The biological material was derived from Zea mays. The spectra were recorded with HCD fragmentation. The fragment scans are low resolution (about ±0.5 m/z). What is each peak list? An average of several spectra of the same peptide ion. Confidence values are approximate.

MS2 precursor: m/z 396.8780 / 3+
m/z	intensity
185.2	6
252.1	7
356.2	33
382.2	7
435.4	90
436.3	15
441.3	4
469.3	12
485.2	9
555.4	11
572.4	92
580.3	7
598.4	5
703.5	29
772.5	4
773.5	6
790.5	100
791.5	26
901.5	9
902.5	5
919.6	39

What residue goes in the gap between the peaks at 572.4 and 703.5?
The gap comes to 131.1. The residue that fits is methionine (M), residue mass 131.0.

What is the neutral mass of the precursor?
The expression (m/z − 1.00728) × 3 evaluates to 1187.612 Da.

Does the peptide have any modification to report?
No, there is none to report.

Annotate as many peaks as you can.
435.4: y3
572.4: y4
703.5: y5
790.5: y6
919.6: y7
555.4: y4-NH3
772.5: y6-H2O
773.5: y6-NH3
901.5: y7-H2O
252.1: b3-H2O
382.2: b4-NH3
436.3: y3 13C
791.5: y6 13C

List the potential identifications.
1. GLVESMHIFR, 99%

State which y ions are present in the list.
y3, y4, y5, y6 and y7.